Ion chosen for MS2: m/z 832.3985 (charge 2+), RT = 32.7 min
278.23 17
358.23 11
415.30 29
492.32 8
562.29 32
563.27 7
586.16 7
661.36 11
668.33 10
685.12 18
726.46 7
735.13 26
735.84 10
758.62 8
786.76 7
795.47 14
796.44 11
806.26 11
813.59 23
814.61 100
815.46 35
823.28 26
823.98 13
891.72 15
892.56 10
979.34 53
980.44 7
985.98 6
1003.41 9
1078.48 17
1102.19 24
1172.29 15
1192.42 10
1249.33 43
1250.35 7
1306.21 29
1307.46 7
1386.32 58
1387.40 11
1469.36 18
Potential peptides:
1. GHYNNVSC(cam)AVFHPR(+6): 0.99
Modifications: carbamidomethylation on C8 and a heavy SILAC label on R14
Chemical formula: C66[13C]6H104N24O20S
Bond coverage: 9 of 13
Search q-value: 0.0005
Source protein: Coatomer subunit alpha (Copa, Q8CIE6)
Residues: 247-260
Order not shown by the fragments: G1-H2, S7-A9, P13-R14
What each peak is: 278.23 (y2) | 358.23 (b3) | 415.30 (y3) | 562.29 (y4) | 563.27 (y4+i) | 586.16 (b5) | 661.36 (y5) | 668.33 (b6-17) | 685.12 (b6) | 726.46 (y12-18^2) | 735.13 (y12^2) | 823.28 (p-18^2) | 979.34 (y8) | 980.44 (y8+i) | 1003.41 (b9) | 1078.48 (y9) | 1102.19 (b10) | 1192.42 (y10) | 1249.33 (b11) | 1250.35 (b11+i) | 1306.21 (y11) | 1386.32 (b12) | 1387.40 (b12+i) | 1469.36 (y12)

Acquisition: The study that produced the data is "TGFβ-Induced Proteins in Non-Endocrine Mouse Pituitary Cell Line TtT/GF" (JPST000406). Taxon: Mus musculus. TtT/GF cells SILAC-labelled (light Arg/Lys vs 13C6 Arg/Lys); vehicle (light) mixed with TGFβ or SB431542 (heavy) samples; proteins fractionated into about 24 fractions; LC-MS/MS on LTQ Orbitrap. The sample: strain: TtT/GF; material: cultured cells; silac mix: vehicle (light) and SB431542 TGFβ receptor I inhibitor (heavy); fraction: fraction 22. The digest was prepared with trypsin. The spectra were recorded on LTQ Orbitrap. The fragment scans are low resolution (about ±0.5 m/z).